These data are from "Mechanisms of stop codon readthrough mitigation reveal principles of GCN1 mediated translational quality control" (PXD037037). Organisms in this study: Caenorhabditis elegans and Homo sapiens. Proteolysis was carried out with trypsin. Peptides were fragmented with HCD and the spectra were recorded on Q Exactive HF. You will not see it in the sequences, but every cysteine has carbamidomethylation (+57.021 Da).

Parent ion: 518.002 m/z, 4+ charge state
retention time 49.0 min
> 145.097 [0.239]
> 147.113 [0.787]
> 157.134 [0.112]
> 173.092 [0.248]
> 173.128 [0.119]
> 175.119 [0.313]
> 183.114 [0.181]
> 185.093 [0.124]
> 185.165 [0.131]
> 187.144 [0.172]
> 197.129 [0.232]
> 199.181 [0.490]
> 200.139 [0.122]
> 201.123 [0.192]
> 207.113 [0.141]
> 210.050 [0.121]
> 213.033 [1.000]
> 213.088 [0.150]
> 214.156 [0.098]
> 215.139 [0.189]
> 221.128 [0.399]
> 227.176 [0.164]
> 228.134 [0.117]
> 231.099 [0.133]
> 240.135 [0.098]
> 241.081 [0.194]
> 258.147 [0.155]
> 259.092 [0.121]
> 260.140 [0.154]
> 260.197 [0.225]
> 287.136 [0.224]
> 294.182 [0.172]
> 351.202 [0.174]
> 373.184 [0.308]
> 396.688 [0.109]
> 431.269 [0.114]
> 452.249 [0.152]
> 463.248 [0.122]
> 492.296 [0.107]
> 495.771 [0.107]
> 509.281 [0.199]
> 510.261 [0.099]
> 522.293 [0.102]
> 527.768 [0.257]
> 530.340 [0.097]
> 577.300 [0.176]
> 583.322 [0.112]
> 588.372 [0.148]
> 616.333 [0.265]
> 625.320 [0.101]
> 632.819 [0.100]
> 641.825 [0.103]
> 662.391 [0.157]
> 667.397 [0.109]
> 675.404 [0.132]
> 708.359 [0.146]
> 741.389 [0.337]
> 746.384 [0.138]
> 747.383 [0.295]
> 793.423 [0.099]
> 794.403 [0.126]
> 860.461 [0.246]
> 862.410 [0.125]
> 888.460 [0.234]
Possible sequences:
- TANLEEEEVEEEHVQRK, very strong
Calculated monoisotopic mass: 2067.9709 Da; Bonds covered: 10 of 16; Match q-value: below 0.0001; Organism: Caenorhabditis elegans; Order not fixed by the main ion series: T1-A2, L4-E7, Q15-R16
Fragment matches:
| m/z | ion |
|---|---|
| 145.097 | a(2) |
| 147.113 | y(1) |
| 173.092 | b(2) |
| 287.136 | b(3) |
| 431.269 | y(3) |
| 463.248 | y(7)²⁺ |
| 527.768 | y(8)²⁺ |
| 530.340 | y(4) |
| 577.300 | y(9)²⁺ |
| 632.819 | y(10)-H2O²⁺ |
| 641.825 | y(10)²⁺ |
| 667.397 | y(5) |
Probably co-isolated: TRDPITGFK, charge 2, m/z 517.79; its peaks: y(2) 294.182, y(3) 351.202, b(3) 373.184, y(4) 452.249, b(5) 583.322, y(6) 662.391, b(7) 741.389, b(8) 888.460